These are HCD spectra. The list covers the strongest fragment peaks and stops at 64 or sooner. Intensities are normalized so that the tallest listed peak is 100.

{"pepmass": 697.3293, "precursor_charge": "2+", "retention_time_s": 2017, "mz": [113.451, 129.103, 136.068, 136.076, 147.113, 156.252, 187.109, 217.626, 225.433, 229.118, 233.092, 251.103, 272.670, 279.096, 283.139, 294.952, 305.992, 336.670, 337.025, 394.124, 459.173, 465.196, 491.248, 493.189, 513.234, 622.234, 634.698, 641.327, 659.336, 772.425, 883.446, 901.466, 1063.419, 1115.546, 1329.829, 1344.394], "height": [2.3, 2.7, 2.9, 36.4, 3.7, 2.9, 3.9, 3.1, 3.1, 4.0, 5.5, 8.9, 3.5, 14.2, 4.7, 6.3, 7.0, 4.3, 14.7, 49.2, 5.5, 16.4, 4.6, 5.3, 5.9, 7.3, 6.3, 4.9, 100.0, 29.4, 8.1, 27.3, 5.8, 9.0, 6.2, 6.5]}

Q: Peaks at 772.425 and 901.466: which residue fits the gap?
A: A gap of 129.041 fits glutamate (E), residue mass 129.043.

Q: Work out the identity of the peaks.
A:
y_1 +K	147.113
y_4 +NTE	491.248
y_6 +PA	659.336
y_7 +I	772.425
y_8 +E	901.466
y_10 +DV	1115.546
b_2 +YD	279.096
b_3 +D	394.124
b_4 +V	493.189
b_5 +E	622.234
y_1-H2O	129.103
y_6-H2O	641.327
y_8-H2O	883.446
a_2	251.103
a_4	465.196
internal-VE	229.118
internal-PAN	283.139
internal-DDVE	459.173
internal-PANTE	513.234
immonium Y	136.076

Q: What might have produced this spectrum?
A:
1) YDDVEIPANTEK (firm, 99%)

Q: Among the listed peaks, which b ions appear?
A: b2, b3, b4 and b5.

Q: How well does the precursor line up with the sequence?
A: Referenced to the computed m/z of 697.3277, the error is +2.3 ppm.